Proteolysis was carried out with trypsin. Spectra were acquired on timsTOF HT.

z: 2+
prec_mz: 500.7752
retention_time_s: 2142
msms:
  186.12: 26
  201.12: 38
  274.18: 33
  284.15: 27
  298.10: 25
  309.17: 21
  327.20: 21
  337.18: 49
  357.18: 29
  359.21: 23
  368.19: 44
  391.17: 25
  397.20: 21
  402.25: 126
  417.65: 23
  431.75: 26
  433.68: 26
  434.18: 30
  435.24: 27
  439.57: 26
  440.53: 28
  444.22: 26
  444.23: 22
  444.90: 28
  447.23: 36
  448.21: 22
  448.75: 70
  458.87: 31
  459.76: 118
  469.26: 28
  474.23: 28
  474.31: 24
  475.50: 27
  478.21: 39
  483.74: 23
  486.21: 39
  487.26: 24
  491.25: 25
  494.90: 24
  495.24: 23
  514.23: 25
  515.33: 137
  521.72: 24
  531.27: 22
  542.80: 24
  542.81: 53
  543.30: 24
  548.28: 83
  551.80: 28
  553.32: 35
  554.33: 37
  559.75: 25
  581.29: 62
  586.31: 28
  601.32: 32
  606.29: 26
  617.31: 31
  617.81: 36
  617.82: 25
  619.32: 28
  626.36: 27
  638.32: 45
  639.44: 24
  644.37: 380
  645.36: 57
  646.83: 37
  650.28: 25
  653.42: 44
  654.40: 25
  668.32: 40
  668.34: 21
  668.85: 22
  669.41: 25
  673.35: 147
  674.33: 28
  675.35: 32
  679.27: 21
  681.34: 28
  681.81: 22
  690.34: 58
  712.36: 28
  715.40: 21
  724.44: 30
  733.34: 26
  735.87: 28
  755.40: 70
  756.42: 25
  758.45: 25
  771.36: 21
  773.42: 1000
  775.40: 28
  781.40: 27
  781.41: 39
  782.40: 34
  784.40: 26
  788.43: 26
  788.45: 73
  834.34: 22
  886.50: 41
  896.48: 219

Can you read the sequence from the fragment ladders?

The precursor sits at m/z 500.7752 with charge 2+, so the neutral mass is 999.536 Da.

y series (read from the C-terminus; start 19.018, water plus a proton):
y? 402.25: +383.23 = a gap, left open
y? 515.33: +113.08 = L/I
y? 644.37: +129.04 = E
y? 773.42: +129.05 = E
y? 886.50: +113.08 = L/I
From the last y ion to the whole peptide (MH+): 114.04 = N

The b ions, taken from the N-terminus, build up from a proton (1.007):
b? 357.18: +356.17 = a gap, left open
b? 486.21: +129.03 = E

What the steps support is NLEEL[gap 383.23]; they leave the rest open. L = Leu or Ile.

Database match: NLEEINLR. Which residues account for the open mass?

383.23 Da is NLR, whose residues add up to 383.228.
Calculated mass 999.535 Da; observed 999.536 Da.

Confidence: confident, 98%
Fragment annotation:
mz,ion
773.42,y6+
644.37,y5+
515.33,y4+
402.25,y3+
755.40,y6-H2O+
581.29,b5-H2O+
886.50,y7+
486.21,b4+
357.18,b3+
626.36,y5-H2O+
435.24,y7-NH3++